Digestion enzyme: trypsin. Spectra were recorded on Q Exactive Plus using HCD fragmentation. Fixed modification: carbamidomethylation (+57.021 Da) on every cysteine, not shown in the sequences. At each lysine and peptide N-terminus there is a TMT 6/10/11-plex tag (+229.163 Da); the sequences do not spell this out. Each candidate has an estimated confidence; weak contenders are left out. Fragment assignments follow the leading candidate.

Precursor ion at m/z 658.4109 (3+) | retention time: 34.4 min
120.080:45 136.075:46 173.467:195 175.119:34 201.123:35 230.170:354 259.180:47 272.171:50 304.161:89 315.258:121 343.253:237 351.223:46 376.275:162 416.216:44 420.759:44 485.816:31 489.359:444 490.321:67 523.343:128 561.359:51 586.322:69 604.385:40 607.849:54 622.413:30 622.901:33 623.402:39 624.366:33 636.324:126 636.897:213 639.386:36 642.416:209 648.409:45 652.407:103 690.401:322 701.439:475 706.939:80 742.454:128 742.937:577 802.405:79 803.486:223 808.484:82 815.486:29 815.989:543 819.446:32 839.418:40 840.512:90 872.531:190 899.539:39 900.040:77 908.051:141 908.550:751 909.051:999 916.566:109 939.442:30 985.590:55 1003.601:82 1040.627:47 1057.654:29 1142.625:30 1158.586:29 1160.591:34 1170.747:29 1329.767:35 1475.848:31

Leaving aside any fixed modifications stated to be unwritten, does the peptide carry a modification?
Modifications to report: none.

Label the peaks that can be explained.
y1 at 376.275; y2 at 489.359; y3 at 604.385; y4 at 701.439; y4^2+ at 351.223; y6^2+ at 485.816; y7 at 1057.654; y8 at 1170.747; y9^2+ at 642.416; y10^2+ at 706.939; y11^2+ at 742.454; y12^2+ at 815.989; b1 at 343.253; b2 at 490.321; b3 at 561.359; b4 at 690.401; b5 at 803.486; b6 at 916.566; b7 at 1003.601; b9^2+ at 636.897; b11^2+ at 742.937; y5-NH3 at 840.512; y5-NH3^2+ at 420.759; y7-NH3 at 1040.627; b7-H2O at 985.590; a1 at 315.258; p-H2O^3+ at 652.407; internal-LS at 201.123; imm. F at 120.080; whole tag at 230.170

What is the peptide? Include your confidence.
IFAEILSIRPDLK
Estimated probability: 99%

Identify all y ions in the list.
y1, y2, y3, y4, y6, y7, y8, y9, y10, y11 and y12.

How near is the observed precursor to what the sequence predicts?
The expected m/z is 658.4115, making the error -0.9 ppm.